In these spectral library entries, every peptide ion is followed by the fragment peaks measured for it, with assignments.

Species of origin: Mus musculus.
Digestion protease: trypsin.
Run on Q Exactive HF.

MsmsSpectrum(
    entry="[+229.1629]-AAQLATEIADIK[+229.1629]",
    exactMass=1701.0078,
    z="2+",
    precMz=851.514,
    m_z=[120.081,136.076,155.082,159.092,173.150,175.119,175.156,176.160,186.153,188.160,200.103,211.747,212.103,229.167,230.170,231.097,248.181,273.212,284.124,301.207,304.042,313.243,344.213,344.249,372.244,376.276,389.270,397.208,402.219,416.234,416.248,447.313,463.307,472.308,489.360,500.303,529.318,585.393,604.387,613.387,642.403,656.429,675.423,684.424,718.467,750.896,756.445,757.478,767.460,785.471,788.508,821.935,842.496,870.488,886.519,896.502,914.514,1018.598,1027.601,1089.634,1098.633,1202.718,1213.666,1544.885],
    height=[52,68,20,31,54,21,40,59,43,80,50,172,38,16,1000,21,117,150,19,314,35,18,17,91,258,417,53,17,16,136,17,40,37,105,490,505,52,77,75,240,18,16,93,172,16,16,19,20,17,79,51,35,32,47,30,53,166,55,67,53,37,21,88,38],
    assignment=["","","","","","","","","","","internal AQ","","","","tag ion","internal TE","","a1","","b1","","","","a2","b2","y1","","","","","","","","a3","y2","b3","","a4","y3","b4","","a5","y4","b5","","","","a6","b6-H2O","b6","y5","","","","a7","b7-H2O","b7","y7","b8","y8","b9","y9","b10",""]
)
Estimated confidence: 0.99

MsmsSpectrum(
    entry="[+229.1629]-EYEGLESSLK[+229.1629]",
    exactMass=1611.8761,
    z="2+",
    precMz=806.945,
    m_z=[120.081,136.076,156.123,158.136,173.150,174.058,175.119,175.156,176.160,184.072,186.153,188.160,197.128,229.167,230.170,243.134,248.181,288.101,293.113,313.244,331.218,350.134,357.123,359.213,376.276,386.260,417.224,463.308,489.360,494.281,507.316,522.276,574.304,576.392,623.323,651.319,663.424,707.429,708.340,774.456,792.466,793.430,797.939,821.424,905.551,922.472,950.466,962.572,1019.489,1037.498,1091.613,1096.538,1106.520,1124.533,1140.525,1219.605,1237.614,1254.680,1255.626,1383.718,1437.738,1438.743,1454.761,1455.757],
    height=[35,62,21,25,34,28,42,60,79,65,35,134,18,28,1000,19,123,26,20,22,206,29,76,386,415,18,18,34,94,87,35,157,35,88,80,179,138,62,186,20,87,103,24,129,21,27,148,94,29,66,43,32,54,45,20,18,21,55,18,19,19,21,35,114],
    assignment=["","Imm-Y","","","","","","","","","","","","","tag ion","internal LE","","","internal YE","","a1","internal YEG","","b1","y1","","","","y2","a2","","b2","","y3","a3","b3","y4","","b4","y5-H2O","y5","a5","p-H2O²⁺","b5","y6","a6","b6","y7","b7-H2O","b7","y8","a8","b8-H2O","b8","","b9-H2O","b9","y9","","","","","",""]
)
Estimated confidence: 0.99

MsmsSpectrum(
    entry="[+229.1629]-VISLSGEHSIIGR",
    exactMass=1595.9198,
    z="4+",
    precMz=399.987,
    m_z=[120.081,152.082,156.077,158.092,172.108,173.128,175.119,179.093,180.077,183.113,185.165,197.103,199.180,201.123,212.603,213.160,215.114,221.103,225.098,230.170,232.140,247.177,248.181,249.098,267.108,282.181,289.207,328.198,332.698,341.703,345.197,345.224,376.276,397.721,402.291,406.727,411.162,420.724,423.271,430.286,455.235,456.260,458.282,458.308,464.239,489.324,489.360,499.307,517.318,527.330,529.356,545.340,555.324,574.339,657.376,664.388,675.387,682.399,685.371,703.382,788.470,816.466,868.466,955.496],
    height=[72,28,31,126,46,132,239,44,28,39,382,29,54,112,59,36,150,64,90,102,152,36,1000,47,40,34,191,139,102,110,164,222,91,36,133,33,37,57,28,203,41,27,29,248,27,31,31,36,86,40,36,727,86,141,35,43,258,117,27,234,40,41,29,29],
    assignment=["","","","y1-NH3","","","y1","","","","","","","","","","y2-NH3","","","tag ion","y2","","","","","","","y3-NH3","y6-H2O²⁺","y6²⁺","","y3","","","","","internal SGEH","","","","","","","y4","","","","","","y5-H2O","b3","y5","","","","y6-H2O","","y6","","","","","y8","y9"]
)
Estimated confidence: 0.99

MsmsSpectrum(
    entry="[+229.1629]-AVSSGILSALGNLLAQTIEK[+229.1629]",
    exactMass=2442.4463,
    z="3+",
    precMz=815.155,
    m_z=[120.081,136.076,137.776,141.055,155.070,159.077,173.081,183.113,200.139,201.123,216.098,229.101,230.170,242.150,243.134,248.181,254.150,259.092,272.160,285.156,306.290,311.171,326.117,344.127,353.218,369.159,372.725,376.276,393.239,397.154,400.276,415.165,429.267,463.779,487.308,499.298,504.335,505.318,528.250,617.419,618.402,631.361,657.290,706.919,709.768,716.449,719.450,730.502,744.445,785.450,847.510,857.529,884.508,900.536,918.545,926.550,997.589,1015.260,1031.632,1046.643,1324.103,1648.500],
    height=[261,58,56,53,294,47,44,90,53,50,80,77,934,163,179,161,235,45,55,87,79,63,399,350,52,191,52,1000,60,750,49,426,49,183,246,167,401,464,178,453,83,523,54,88,167,55,154,164,641,50,62,195,67,74,229,57,182,50,70,76,63,56],
    assignment=["","","","","","","","","","","","","tag ion","internal ALG","","","internal LSA-H2O","","internal LSA","internal LGN","","","","","","","","y1","","","b2","","","","b3","","","y2","","","y3","b5","","","","a6","y4","","b6","y13-NH3²⁺","y5","b7","","y6-H2O","y6","b8-H2O","b9-H2O","","y7","","",""]
)
Estimated confidence: 0.99

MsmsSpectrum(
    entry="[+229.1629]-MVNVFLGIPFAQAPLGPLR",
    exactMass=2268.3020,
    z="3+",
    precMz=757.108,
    m_z=[120.081,136.076,143.118,155.082,158.093,175.119,183.149,191.118,200.103,211.144,215.114,217.134,219.113,230.170,233.165,245.128,261.160,268.165,280.129,316.165,325.223,333.192,333.216,337.199,347.172,361.211,368.229,376.276,382.244,385.256,399.202,416.229,425.251,432.284,442.277,444.224,450.307,460.279,478.302,487.266,495.329,515.261,546.327,555.362,573.319,574.322,592.382,635.387,645.396,652.414,673.390,706.423,723.451,792.464,820.459,834.482,851.510,905.552,922.547,933.543,990.564,1069.615,1149.642,1166.668],
    height=[774,32,43,68,26,124,100,29,62,67,27,456,37,255,50,329,36,97,31,182,28,70,105,36,35,294,104,48,33,43,28,27,153,68,100,95,42,251,36,29,26,62,65,32,28,942,47,153,316,394,1000,37,187,109,620,48,124,36,232,178,378,115,33,599],
    assignment=["Imm-F","","","internal GP","y1-NH3","y1","internal IP-CO","internal FA-CO","internal AQ","internal IP","","internal PF-CO","internal FA","tag ion","internal FL-CO","internal PF","internal FL","internal GIP","","internal PFA","","","a1","","internal FAQ","b1","y3-NH3","","","y3","","","y4-NH3","a2","y4","internal PFAQ","","b2","internal PLGPL","","","internal PFAQA","a3","y5","","b3","","y6-NH3","a4","y6","b4","y7-NH3","y7","a5","b5","y8-NH3","y8","a6","y9","b6","b7","y10","y11-NH3","y11"]
)
Estimated confidence: 0.99